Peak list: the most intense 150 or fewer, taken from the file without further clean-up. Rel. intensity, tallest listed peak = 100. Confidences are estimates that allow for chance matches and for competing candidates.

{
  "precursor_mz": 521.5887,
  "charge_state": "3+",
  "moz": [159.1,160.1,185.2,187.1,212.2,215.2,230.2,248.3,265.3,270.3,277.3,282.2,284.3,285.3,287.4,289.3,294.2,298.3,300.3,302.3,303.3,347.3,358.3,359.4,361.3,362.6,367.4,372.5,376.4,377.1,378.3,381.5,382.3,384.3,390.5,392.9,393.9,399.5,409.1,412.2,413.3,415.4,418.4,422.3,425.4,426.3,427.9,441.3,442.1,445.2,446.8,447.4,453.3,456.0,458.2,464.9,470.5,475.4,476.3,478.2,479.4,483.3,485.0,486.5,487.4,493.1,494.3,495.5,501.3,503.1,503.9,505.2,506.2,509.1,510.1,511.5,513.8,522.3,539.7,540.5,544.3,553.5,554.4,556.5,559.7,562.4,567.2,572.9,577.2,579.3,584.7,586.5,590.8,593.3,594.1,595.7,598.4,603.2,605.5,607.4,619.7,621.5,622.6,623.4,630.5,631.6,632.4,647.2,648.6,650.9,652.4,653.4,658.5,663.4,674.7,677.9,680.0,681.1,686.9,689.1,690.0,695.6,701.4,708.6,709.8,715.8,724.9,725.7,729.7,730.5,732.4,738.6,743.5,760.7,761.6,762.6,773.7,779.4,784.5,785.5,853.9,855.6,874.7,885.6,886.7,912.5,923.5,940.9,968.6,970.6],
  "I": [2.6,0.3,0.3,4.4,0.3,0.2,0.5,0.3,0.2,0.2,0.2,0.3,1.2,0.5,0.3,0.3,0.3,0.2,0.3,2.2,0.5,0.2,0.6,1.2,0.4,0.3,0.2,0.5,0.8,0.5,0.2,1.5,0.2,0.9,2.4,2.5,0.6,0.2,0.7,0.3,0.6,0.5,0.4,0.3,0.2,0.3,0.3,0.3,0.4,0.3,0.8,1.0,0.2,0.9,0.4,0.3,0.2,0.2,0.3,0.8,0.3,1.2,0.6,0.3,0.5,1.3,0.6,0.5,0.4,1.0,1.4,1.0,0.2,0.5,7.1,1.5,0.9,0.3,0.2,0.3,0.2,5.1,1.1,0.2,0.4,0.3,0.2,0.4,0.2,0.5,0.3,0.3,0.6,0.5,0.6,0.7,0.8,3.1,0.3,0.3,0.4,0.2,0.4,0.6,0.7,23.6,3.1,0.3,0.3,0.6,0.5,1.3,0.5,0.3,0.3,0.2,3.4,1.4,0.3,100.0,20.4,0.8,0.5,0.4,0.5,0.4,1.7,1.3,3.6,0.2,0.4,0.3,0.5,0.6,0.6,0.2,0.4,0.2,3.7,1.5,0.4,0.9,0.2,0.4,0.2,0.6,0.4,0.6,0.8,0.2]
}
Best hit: DADGVHLAMEYLTK - 0.90
Modified residues: none
Chemical formula: C68H107N17O23S
Explained intensity: 60%
Cleavages seen: 5 of 13
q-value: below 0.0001
Precursor neutral mass: 1561.744 Da
Order taken from the database: D1-A2, H6-A8, M9-K14
Interpreted peaks:
784.5	y6
392.9	y6++
553.5	y9++
603.2	y10++
631.6	y11++
689.1	y12++
187.1	b2
302.3	b3
390.5	b8++
680.0	y12-H2O++
159.1	a2
785.5	y6 13C

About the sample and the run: Species in the dataset: Bathymodiolus thermophilus and Bathymodiolus azoricus. Sample conditions: material: gill tissue. Digestion of the proteins employed trypsin. Fragment masses are of low resolution, good to about 0.5 m/z.